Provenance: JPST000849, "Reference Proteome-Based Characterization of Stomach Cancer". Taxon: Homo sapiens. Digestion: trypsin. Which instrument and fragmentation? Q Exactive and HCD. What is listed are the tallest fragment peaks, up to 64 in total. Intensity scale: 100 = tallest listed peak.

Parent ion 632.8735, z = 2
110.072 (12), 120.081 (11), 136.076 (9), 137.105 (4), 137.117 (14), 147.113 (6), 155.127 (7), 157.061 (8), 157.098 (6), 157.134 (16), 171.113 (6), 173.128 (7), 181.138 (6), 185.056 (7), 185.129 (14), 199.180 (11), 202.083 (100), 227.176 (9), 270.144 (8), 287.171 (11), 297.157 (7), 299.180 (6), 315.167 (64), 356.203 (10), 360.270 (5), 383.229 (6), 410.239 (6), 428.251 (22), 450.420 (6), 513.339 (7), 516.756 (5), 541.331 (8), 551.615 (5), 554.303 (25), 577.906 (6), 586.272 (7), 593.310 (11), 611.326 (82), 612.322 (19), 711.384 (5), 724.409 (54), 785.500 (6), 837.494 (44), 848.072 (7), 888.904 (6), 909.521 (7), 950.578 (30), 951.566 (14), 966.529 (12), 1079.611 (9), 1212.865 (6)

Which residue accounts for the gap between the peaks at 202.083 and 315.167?
The peaks are 113.084 apart, matching leucine or isoleucine (L/I) with residue mass 113.084.

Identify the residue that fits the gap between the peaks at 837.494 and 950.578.
The spacing of 113.084 matches leucine or isoleucine (L/I), whose residue mass is 113.084.

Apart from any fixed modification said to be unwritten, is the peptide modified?
Yep: a heavy SILAC label on K13.

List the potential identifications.
SNILLLGPTGSGK(+8) [0.99]

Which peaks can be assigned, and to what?
y1-H2O at 137.12, y1 at 155.13, LG internal at 171.11, b2-NH3 at 185.06, IL-CO internal at 199.18, b2 at 202.08, IL internal at 227.18, a3 at 287.17, b3-H2O at 297.16, y3 at 299.18, b3 at 315.17, y4 at 356.20, b4-H2O at 410.24, b4 at 428.25, a5 at 513.34, b5 at 541.33, y6 at 554.30, y7-H2O at 593.31, y7 at 611.33, y8 at 724.41, y9 at 837.49, y10 at 950.58